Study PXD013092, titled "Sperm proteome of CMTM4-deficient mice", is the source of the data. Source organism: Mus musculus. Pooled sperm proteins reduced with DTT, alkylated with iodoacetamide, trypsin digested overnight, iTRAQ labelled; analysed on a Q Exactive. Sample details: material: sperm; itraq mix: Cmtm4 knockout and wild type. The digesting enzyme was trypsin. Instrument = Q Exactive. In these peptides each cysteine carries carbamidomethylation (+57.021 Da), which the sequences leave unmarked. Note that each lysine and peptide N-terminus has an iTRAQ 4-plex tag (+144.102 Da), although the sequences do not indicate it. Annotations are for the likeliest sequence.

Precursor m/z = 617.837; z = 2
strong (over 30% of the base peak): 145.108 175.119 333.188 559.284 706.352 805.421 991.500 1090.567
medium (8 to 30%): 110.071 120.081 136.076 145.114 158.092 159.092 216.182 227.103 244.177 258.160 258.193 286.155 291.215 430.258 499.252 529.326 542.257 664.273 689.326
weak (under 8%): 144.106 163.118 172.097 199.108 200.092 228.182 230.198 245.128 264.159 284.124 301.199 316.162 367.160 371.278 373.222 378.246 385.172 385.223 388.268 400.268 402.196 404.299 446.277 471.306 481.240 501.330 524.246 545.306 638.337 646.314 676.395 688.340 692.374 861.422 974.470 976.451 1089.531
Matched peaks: y1 +R at 175.119, y3 +GT at 333.188, y5 +PE at 559.284, y6 +F at 706.352, y7 +V at 805.421, y8 +W at 991.500, b1 +V at 244.177, b2 +W at 430.258, b3 +V at 529.326, b4 +F at 676.395, y1-NH3 at 158.092, y3-NH3 at 316.162, y5-NH3 at 542.257, y6-H2O at 688.340, y6-NH3 at 689.326, y8-NH3 at 974.470, a1 at 216.182, a3 at 501.330, PE-CO internal at 199.108, PE internal at 227.103, FP internal at 245.128, WV-CO internal at 258.160, PEG internal at 284.124, WV internal at 286.155, PEGT internal at 385.172, F immonium at 120.081, W immonium at 159.092, whole tag at 145.108
Proposed sequence: VWVFPEGTR (prob. 0.99)
Mods: only the fixed ones
Theoretical neutral mass: 1233.6628 Da
Bond coverage: 6 of 8
Stretches of unproven order: P5-E6, G7-T8